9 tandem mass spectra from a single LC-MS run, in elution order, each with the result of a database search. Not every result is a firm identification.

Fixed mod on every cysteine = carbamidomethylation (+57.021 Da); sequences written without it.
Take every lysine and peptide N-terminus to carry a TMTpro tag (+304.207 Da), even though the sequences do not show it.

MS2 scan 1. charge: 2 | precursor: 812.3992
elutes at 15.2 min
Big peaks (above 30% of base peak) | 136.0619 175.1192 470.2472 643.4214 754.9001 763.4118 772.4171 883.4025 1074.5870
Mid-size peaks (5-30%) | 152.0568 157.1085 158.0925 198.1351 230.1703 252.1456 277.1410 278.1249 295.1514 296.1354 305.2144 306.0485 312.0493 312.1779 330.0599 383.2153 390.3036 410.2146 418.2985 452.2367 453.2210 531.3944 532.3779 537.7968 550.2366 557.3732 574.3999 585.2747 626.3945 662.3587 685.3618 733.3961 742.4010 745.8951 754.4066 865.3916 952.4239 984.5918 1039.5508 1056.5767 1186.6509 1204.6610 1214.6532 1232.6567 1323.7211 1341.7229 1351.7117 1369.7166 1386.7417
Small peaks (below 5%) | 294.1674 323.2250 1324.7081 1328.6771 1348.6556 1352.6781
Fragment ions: y1 (175.1192); y2 (312.1779); y3 (383.2153); y4 (470.2472); y5 (585.2747); y8 (883.4025); b1 (418.2985); b2 (574.3999); y1-H2O (157.1085); y1-NH3 (158.0925); y2-H2O (294.1674); y2-NH3 (295.1514); y4-H2O (452.2367); y4-NH3 (453.2210); y8-H2O (865.3916); y9-H3PO4 (952.4239); b2-NH3 (557.3732); b3-H3PO4 (643.4214); b7-H3PO4 (1056.5767); b9-H3PO4 (1214.6532); b10-H3PO4 (1351.7117); a1 (390.3036); precursor-H3PO4 2+ (763.4118); int SAH-H2O (278.1249); int SAH (296.1354); tag ion (305.2144)
Putative peptide: LRS(ph)PSNDSAHR
Confidence: 0.98
Order not shown by the fragments: P4-N6

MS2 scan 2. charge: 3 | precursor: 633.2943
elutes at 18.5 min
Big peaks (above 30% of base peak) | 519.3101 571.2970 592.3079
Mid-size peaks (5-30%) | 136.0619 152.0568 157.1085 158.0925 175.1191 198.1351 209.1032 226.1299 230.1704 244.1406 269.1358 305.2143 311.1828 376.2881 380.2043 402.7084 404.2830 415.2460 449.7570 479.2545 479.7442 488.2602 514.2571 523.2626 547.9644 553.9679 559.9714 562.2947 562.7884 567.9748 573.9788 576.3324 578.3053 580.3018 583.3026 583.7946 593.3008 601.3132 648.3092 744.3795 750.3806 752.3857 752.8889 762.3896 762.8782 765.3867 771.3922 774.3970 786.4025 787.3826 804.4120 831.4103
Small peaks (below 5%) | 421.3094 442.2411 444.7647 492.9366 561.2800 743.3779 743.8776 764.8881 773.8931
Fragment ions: y1 (175.1191); b1 (404.2830); b2 (519.3101); b3 (576.3324); b5 2+ (415.2460); y1-H2O (157.1085); y1-NH3 (158.0925); y2-H3PO4 (244.1406); y7-H3PO4 (804.4120); y7-H3PO4 2+ (402.7084); b6-H3PO4 2+ (449.7570); a1 (376.2881); int GPR (311.1828); int PSYGR (561.2800); tag ion (305.2143)
Putative peptide: VDGPRS(ph)PSYGRS(ph)R
Confidence: 0.90
Also possible: VDGPRS(ph)PS(ph)YGRSR (0.05)
These differ only in where the modification sits.
Order not shown by the fragments: P4-R5, S6-S12

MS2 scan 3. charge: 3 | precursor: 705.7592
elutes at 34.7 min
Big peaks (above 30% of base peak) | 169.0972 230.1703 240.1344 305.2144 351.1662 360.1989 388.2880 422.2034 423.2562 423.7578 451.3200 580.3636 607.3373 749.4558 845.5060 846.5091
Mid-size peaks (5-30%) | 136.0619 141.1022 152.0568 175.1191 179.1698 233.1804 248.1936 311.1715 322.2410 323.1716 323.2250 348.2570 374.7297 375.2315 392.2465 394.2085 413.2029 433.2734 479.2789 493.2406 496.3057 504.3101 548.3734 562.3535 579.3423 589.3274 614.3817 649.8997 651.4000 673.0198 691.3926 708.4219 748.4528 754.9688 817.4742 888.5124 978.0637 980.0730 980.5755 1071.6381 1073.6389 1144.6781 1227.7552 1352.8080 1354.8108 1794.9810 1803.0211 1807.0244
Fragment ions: y1 (451.3200); y2 (580.3636); y3 (708.4219); y5 (1227.7552); y5 2+ (614.3817); y6 2+ (649.8997); y8 2+ (754.9688); b1 (392.2465); b2 (479.2789); b3 (607.3373); b5 (817.4742); b6 (888.5124); y2-H2O (562.3535); y3-NH3 (691.3926); b3-H2O (589.3274); a3 (579.3423); tag ion (305.2144)
Putative peptide: SSQPLASKQEK
Confidence: 0.99
Order not shown by the fragments: P4-L5, S7-K8

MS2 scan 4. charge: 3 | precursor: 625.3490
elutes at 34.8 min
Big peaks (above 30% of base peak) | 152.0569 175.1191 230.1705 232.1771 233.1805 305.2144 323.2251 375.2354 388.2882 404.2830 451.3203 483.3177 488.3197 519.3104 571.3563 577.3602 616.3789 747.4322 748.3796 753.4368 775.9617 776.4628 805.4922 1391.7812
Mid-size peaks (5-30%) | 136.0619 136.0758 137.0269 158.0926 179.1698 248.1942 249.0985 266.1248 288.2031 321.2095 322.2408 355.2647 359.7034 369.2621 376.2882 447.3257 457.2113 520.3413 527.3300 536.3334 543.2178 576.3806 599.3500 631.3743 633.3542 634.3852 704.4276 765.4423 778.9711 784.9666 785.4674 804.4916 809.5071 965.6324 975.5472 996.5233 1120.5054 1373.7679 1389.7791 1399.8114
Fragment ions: y1 (451.3203); b1 2+ (369.2621); b3 (965.6324); b3 2+ (483.3177); y2-H3PO4 (520.3413); y3-H3PO4 (577.3602); y7-NH3 (1120.5054); tag ion (305.2144)
Putative peptide: KLDSM(ox)GS(ph)K
Confidence: 0.90
Order not shown by the fragments: L2-D3, S4-S7

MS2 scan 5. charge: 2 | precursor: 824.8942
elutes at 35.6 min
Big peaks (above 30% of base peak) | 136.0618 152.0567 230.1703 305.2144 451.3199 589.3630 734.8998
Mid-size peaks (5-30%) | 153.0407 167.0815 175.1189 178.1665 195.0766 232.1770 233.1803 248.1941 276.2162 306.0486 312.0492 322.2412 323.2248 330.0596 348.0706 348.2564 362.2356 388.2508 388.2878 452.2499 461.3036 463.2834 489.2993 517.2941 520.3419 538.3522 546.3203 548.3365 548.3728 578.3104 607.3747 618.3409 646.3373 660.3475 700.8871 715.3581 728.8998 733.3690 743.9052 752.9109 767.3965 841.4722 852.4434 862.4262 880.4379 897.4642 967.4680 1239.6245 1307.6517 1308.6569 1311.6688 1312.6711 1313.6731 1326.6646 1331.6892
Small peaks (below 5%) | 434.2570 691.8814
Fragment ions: y1 (451.3199); y2 (538.3522); b1 (452.2499); y2-H2O (520.3419); y3-H3PO4 (607.3747); y5-H3PO4 (841.4722); b2-CH4SO (517.2941); b3-CH4SO (646.3373); b4-CH4SO (733.3690); b5-CH4SO (880.4379); tag ion (305.2144)
Putative peptide: M(ox)EESFS(ph)SK
Confidence: 0.50
Also possible: M(ox)EESFSS(ph)K (0.25); M(ox)EES(ph)FSSK (0.15)
These differ only in where the modification sits.

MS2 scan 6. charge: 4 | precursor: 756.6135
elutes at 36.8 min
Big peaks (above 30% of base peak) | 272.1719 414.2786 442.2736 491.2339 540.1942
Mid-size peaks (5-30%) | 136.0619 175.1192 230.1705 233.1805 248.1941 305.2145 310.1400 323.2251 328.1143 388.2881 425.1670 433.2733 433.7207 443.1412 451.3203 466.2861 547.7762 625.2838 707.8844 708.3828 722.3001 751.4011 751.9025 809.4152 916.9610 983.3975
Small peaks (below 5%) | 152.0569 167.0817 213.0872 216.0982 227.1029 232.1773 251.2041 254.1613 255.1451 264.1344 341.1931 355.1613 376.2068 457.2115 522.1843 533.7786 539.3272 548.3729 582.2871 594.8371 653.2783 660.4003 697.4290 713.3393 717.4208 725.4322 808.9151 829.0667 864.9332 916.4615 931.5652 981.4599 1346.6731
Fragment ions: y1 (175.1192); y2 (272.1719); b1 (442.2736); b2 (539.3272); b4 (751.4011); b4 2+ (376.2068); b5 2+ (433.7207); b6 (981.4599); b6 2+ (491.2339); b7 2+ (547.7762); y2-H2O (254.1613); y2-NH3 (255.1451); y3-H3PO4 (341.1931); y6-H3PO4 (931.5652); y6-H3PO4 2+ (466.2861); y8-H3PO4 2+ (594.8371); y10-H3PO4 2+ (707.8844); y12-H3PO4 2+ (808.9151); y14-H3PO4 2+ (916.4615); b8-H2O 2+ (582.2871); a1 (414.2786); int PD (213.0872); int SQ (216.0982); int PE (227.1029); int PPD (310.1400); int PDD (328.1143); int PEQ (355.1613); int PPDD (425.1670); int PDDD (443.1412); int PPDDD (540.1942); int PPDDDL (653.2783); tag ion (305.2145); y10-H3PO4 2+ isotope (708.3828); y12-H3PO4 2+ isotope (809.4152); y14-H3PO4 2+ isotope (916.9610)
Putative peptide: HPPDDDLSQDSPEQEASKS(ph)PR
Confidence: 0.95
Order not shown by the fragments: P3-D4, S8-S19

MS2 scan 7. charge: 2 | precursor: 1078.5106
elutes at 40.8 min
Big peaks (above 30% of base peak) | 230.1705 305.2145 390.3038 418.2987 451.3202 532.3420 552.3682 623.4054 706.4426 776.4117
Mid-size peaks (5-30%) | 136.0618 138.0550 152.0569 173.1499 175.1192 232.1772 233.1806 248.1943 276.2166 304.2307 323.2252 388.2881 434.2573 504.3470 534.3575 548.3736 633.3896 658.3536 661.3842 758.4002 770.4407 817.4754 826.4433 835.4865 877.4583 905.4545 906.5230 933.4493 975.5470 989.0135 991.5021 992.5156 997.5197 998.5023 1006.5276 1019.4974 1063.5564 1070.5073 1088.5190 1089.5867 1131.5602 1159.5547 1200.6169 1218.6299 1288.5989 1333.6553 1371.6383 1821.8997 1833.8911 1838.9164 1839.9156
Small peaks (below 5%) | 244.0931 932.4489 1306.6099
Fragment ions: y1 (451.3202); y2 (552.3682); y3 (623.4054); y4 (770.4407); b1 (418.2987); b2 (532.3420); b3 (661.3842); b4 (776.4117); b5 (905.4545); b6 (1019.4974); y2-H2O (534.3575); y4-CH4SO (706.4426); y5-CH4SO (835.4865); y6-CH4SO (906.5230); b4-H2O (758.4002); b7-H3PO4 (1088.5190); b8-H3PO4 (1159.5547); b9-H3PO4 (1288.5989); a1 (390.3038); a2 (504.3470); a3 (633.3896); a5 (877.4583); a6 (991.5021); int NE (244.0931); tag ion (305.2145)
Putative peptide: LNEDENS(ph)AEM(ox)ATK
Confidence: 0.99
Order not shown by the fragments: S7-E9

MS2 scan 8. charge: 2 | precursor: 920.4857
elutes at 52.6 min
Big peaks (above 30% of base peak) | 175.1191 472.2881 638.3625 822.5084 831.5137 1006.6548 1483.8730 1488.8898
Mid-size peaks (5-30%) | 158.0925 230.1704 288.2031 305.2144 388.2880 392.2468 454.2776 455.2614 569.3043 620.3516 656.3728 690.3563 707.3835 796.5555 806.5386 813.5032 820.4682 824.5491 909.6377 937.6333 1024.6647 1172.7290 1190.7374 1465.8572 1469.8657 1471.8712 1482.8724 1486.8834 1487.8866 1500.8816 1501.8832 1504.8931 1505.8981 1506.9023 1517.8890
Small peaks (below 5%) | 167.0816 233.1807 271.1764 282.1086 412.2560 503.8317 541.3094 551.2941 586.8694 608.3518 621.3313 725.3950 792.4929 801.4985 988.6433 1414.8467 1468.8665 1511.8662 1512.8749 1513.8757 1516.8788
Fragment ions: y1 (175.1191); y2 (288.2031); y4 (472.2881); b1 (392.2468); b2 (824.5491); b3 (937.6333); y1-NH3 (158.0925); y2-NH3 (271.1764); y4-H2O (454.2776); y4-NH3 (455.2614); y5-H3PO4 (541.3094); y6-H3PO4 (638.3625); b2-H2O (806.5386); b4-H3PO4 (1006.6548); a2 (796.5555); a3 (909.6377); tag ion (305.2144)
Putative peptide: SKLS(ph)PS(ph)PSLR
Confidence: 0.98
Order not shown by the fragments: S4-S6, P7-S8

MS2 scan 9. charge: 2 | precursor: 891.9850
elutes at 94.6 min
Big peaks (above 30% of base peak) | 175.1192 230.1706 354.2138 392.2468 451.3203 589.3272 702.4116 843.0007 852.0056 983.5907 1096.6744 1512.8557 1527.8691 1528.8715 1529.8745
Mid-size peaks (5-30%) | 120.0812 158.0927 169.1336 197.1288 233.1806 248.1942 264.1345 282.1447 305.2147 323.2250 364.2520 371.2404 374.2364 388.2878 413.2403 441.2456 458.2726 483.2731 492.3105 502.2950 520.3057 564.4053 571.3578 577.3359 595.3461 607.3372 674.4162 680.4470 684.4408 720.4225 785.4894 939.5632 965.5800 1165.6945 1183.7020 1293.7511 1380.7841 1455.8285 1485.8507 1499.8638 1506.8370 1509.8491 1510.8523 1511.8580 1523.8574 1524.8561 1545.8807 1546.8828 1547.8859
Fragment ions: y1 (175.1192); y3 (371.2404); y4 (458.2726); y5 (571.3578); y6 (684.4408); y7 (785.4894); y9 (983.5907); y10 (1096.6744); b1 (392.2468); b2 (520.3057); y1-NH3 (158.0927); y3-NH3 (354.2138); y4-NH3 (441.2456); y9-H2O (965.5800); y11-H3PO4 (1165.6945); y12-H3PO4 (1293.7511); b2-H2O (502.2950); b3-H3PO4 (589.3272); b4-H3PO4 (702.4116); a1 (364.2520); a2 (492.3105); precursor-H3PO4 2+ (843.0007); int PV-CO (169.1336); int PV (197.1288); int LPTT (413.2403); tag ion (305.2147)
Putative peptide: SQS(ph)LPTTLLSPVR
Confidence: 0.75
Also possible: SQSLPT(ph)TLLSPVR (0.15)
These differ only in where the modification sits.

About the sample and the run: The sample is from Mus musculus. The sample: run type: fraction series; material: leukemia cells from xenograft; health: CRLF2-rearranged Ph-like B-cell acute lymphoblastic leukemia; treatment: ruxolitinib in vivo; extract: TiO2 phosphopeptide enrichment; mixed channels: ruxolitinib 0, 3, 7, 28, 56 days in two xenograft models; fraction: 8. Cleavage enzyme: trypsin. Instrument used: Q Exactive HF. Fragmentation used: HCD.